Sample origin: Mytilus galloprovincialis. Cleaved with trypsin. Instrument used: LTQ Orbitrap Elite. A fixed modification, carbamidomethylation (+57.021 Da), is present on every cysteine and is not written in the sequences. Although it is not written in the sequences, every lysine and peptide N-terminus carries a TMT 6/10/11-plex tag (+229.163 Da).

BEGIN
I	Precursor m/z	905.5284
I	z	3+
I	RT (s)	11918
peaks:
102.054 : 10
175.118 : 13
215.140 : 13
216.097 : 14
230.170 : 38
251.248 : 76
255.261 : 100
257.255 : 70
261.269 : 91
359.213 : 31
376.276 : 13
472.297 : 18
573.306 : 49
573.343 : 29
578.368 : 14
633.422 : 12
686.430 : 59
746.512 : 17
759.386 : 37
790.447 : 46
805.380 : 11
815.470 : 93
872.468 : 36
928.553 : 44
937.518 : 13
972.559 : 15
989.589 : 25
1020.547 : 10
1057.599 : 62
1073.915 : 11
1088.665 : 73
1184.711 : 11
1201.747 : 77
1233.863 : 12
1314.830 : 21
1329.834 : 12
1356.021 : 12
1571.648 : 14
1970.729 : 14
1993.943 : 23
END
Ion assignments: 175.118 -> y1 +R | 633.422 -> y3 +TK | 746.512 -> y4 +L | 989.589 -> y6 +QD | 1088.665 -> y7 +V | 1201.747 -> y8 +I | 1314.830 -> y9 +I | 359.213 -> b1 +E | 472.297 -> b2 +I | 573.343 -> b3 +T | 686.430 -> b4 +I | 815.470 -> b5 +E | 928.553 -> b6 +L | 1057.599 -> b7 +E | 972.559 -> y6-NH3 | 1184.711 -> y8-NH3 | 215.140 -> int. IT | 216.097 -> int. NT | 102.054 -> immonium E | 230.170 -> cleaved tag
Possible peptides:
* EITIELENTQIIVQDLTKR: secure, 99%
Formula: C114[13C]8H210N28[15N]2O38 | Bonds covered: 14 of 18 | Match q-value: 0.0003 | Observed mass: 2713.563 Da | Residues whose order the peaks leave open: N8-Q10, Q14-D15, T17-K18